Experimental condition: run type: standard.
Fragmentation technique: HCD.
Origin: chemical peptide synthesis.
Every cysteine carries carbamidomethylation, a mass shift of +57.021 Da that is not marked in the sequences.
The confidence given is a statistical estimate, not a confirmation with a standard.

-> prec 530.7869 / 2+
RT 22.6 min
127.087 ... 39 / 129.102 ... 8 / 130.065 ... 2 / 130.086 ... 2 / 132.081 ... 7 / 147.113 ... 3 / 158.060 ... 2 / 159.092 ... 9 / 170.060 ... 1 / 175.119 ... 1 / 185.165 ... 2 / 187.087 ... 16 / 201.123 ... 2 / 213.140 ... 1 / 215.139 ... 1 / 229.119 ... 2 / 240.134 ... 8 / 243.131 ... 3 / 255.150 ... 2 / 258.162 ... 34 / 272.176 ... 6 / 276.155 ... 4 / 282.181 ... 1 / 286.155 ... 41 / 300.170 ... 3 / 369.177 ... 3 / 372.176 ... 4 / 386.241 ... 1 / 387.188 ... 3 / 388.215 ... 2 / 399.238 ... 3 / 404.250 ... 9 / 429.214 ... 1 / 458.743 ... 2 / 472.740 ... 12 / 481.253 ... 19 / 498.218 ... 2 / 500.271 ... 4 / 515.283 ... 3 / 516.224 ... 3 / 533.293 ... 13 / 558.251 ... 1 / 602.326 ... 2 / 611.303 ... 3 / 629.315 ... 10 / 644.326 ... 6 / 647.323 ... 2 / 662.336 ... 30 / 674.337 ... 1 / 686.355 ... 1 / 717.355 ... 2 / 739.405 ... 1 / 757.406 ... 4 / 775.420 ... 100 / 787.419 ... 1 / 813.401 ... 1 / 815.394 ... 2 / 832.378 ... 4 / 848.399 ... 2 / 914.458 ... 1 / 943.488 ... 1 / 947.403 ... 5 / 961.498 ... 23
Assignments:
* 129.102 = y1-H2O
* 130.086 = y1-NH3
* 147.113 = y1
* 159.092 = immonium W
* 258.162 = a2
* 272.176 = internal WL-CO
* 276.155 = y2
* 286.155 = b2
* 300.170 = internal WL
* 369.177 = internal EEK-H2O
* 372.176 = internal LEE
* 386.241 = y3-H2O
* 387.188 = internal EEK
* 388.215 = y6 2+
* 399.238 = b3
* 404.250 = y3
* 429.214 = internal WLE
* 472.740 = y7-NH3 2+
* 481.253 = y7 2+
* 500.271 = internal LEEK
* 515.283 = y4-H2O
* 533.293 = y4
* 558.251 = internal WLEE
* 644.326 = y5-H2O
* 662.336 = y5
* 757.406 = y6-H2O
* 775.420 = y6
* 914.458 = b7
* 943.488 = y7-H2O
* 961.498 = y7
Matches:
1. VWLEEKEK: 99%
Molecular formula: C49H77N11O15
Calculated mass: 1059.5601 Da
Mass error: -0.8 ppm
Bond coverage: 7 of 7